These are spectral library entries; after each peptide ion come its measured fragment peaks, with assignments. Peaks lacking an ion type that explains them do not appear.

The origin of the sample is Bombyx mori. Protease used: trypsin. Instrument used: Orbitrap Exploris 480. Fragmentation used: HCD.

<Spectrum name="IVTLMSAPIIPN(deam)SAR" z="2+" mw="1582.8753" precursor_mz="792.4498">
<peakList>
<ion moz="175.120" height="14" ion="y1"/>
<ion moz="183.150" height="14" ion="internal-PI-28"/>
<ion moz="185.166" height="19" ion="a2"/>
<ion moz="187.145" height="15" ion="internal-TL-28"/>
<ion moz="197.130" height="8" ion="internal-TL-18"/>
<ion moz="201.125" height="6" ion="internal-VT"/>
<ion moz="211.145" height="7" ion="internal-PI"/>
<ion moz="213.161" height="21" ion="b2"/>
<ion moz="215.141" height="16" ion="internal-TL"/>
<ion moz="296.199" height="28" ion="b3-18"/>
<ion moz="314.209" height="26" ion="b3"/>
<ion moz="333.191" height="48" ion="y3"/>
<ion moz="346.182" height="6" ion="internal-TLM"/>
<ion moz="409.284" height="11" ion="b4-18"/>
<ion moz="448.215" height="6" ion="y4"/>
<ion moz="528.244" height="8" ion="y5-17"/>
<ion moz="545.272" height="36" ion="y5"/>
<ion moz="868.495" height="100" ion="y8"/>
<ion moz="939.533" height="21" ion="y9"/>
<ion moz="1026.566" height="49" ion="y10"/>
<ion moz="1157.608" height="29" ion="y11"/>
<ion moz="1270.692" height="7" ion="y12"/>
<ion moz="1371.742" height="11" ion="y13"/>
</peakList>
</Spectrum>
Conf.: 98%

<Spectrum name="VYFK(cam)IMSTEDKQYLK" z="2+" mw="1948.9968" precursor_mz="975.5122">
<peakList>
<ion moz="235.146" height="86" ion="a2"/>
<ion moz="260.199" height="34" ion="y2"/>
<ion moz="263.141" height="100" ion="b2"/>
<ion moz="410.210" height="17" ion="b3"/>
<ion moz="423.264" height="38" ion="y3"/>
<ion moz="446.278" height="19" ion="internal-FK(cam)I"/>
<ion moz="534.298" height="18" ion="y4-17"/>
<ion moz="551.322" height="33" ion="y4"/>
<ion moz="578.304" height="27" ion="b4-17"/>
<ion moz="595.330" height="28" ion="b4"/>
<ion moz="679.420" height="40" ion="y5"/>
<ion moz="680.422" height="42" ion="a5"/>
<ion moz="708.413" height="64" ion="b5"/>
<ion moz="794.450" height="18" ion="y6"/>
<ion moz="839.454" height="25" ion="b6"/>
<ion moz="840.461" height="26" ion="b6 M+1"/>
<ion moz="926.482" height="21" ion="b7"/>
<ion moz="1024.544" height="19" ion="y8"/>
<ion moz="1025.544" height="23" ion="y8 M+1"/>
<ion moz="1111.571" height="50" ion="y9"/>
<ion moz="1242.614" height="84" ion="y10"/>
<ion moz="1355.702" height="50" ion="y11"/>
</peakList>
</Spectrum>
Conf.: 90%